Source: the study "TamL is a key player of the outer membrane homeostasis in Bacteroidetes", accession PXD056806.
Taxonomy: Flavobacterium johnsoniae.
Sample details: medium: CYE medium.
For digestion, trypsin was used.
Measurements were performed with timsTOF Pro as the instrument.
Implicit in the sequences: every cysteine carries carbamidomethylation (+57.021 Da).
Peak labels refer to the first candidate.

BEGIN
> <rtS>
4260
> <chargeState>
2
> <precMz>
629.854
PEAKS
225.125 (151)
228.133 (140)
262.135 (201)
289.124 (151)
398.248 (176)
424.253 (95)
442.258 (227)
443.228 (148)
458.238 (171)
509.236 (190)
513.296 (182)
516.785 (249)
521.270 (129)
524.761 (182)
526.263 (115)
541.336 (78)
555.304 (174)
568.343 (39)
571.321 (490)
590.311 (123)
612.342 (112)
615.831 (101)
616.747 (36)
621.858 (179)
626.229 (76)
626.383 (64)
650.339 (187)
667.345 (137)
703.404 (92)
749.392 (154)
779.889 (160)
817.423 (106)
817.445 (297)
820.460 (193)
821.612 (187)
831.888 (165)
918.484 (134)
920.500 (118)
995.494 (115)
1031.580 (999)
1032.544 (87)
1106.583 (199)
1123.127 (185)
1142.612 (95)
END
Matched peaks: 262.135 [y2], 590.311 [y5], 703.404 [y6], 817.445 [y7], 918.484 [y8], 1031.580 [y9], 228.133 [b2], 442.258 [b4], 1142.612 [y10-NH3], 571.321 [y10-H2O²⁺], 424.253 [b4-H2O]
ID: VQITNLQSIDK
Assignment confidence: 99%
Next best: none found
Explained intensity: 38%; Cleavages seen: 6 of 10; Order not shown by the fragments: V1-Q2, Q7-I9, D10-K11